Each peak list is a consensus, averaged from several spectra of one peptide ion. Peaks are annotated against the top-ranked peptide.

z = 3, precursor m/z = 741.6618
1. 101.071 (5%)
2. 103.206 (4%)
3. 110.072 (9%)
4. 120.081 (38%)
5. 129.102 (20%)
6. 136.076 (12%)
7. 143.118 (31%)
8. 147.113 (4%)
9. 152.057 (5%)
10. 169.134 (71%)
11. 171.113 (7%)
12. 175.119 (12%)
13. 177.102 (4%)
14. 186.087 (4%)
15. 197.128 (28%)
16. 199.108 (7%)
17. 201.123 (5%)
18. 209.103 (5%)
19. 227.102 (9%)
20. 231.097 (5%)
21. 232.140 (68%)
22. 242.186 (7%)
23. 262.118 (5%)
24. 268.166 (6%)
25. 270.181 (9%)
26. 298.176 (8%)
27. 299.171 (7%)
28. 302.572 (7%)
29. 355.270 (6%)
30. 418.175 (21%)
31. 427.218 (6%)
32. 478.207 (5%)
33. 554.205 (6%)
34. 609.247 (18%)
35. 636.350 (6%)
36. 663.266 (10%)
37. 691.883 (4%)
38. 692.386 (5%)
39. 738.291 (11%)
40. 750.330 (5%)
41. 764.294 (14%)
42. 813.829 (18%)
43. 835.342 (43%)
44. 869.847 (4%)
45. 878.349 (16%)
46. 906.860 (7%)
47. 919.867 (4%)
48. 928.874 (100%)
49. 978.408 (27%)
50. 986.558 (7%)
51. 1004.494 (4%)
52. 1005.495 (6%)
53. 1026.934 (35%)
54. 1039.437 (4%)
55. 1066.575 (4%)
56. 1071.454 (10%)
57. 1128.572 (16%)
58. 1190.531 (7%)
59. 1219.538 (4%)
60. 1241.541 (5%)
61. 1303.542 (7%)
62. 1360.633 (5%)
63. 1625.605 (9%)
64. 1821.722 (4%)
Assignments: 175.119 (y1 +R); 232.140 (y2 +G); 478.207 (y4 +MD); 609.247 (y5 +M); 738.291 (y6 +E); 835.342 (y7 +P); 418.175 (y7²⁺); 1039.437 (y9 +GF); 1303.542 (y11 +YT); 764.294 (y13²⁺ +SD(+21.98)); 813.829 (y14²⁺ +V); 878.349 (y15²⁺ +E); 928.874 (y16²⁺ +T); 978.408 (y17²⁺ +V); 1026.934 (y18²⁺ +P); 171.113 (b2 +GL); 268.166 (b3 +P); 231.097 (y4-NH3²⁺); 919.867 (y16-H2O²⁺); 143.118 (a2); 169.134 (internal PV-CO); 197.128 (internal PV); 199.108 (internal PE-CO); 201.123 (internal VT); 227.102 (internal PE); 298.176 (internal PVT); 427.218 (internal PVTE); 120.081 (Imm-F); 136.076 (Imm-Y)
Best hit: GLPVTEVSDYTGFPEMMDGR plus a sodium ion in place of a proton (+21.982 Da), site not determined
Reliability: 99%
Protein: Bifunctional purine biosynthesis protein PurH (purH, P15639)
Residues: 48-67
Organism: Escherichia coli

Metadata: Sampled organism(s): Escherichia coli. Which fragmentation method? HCD.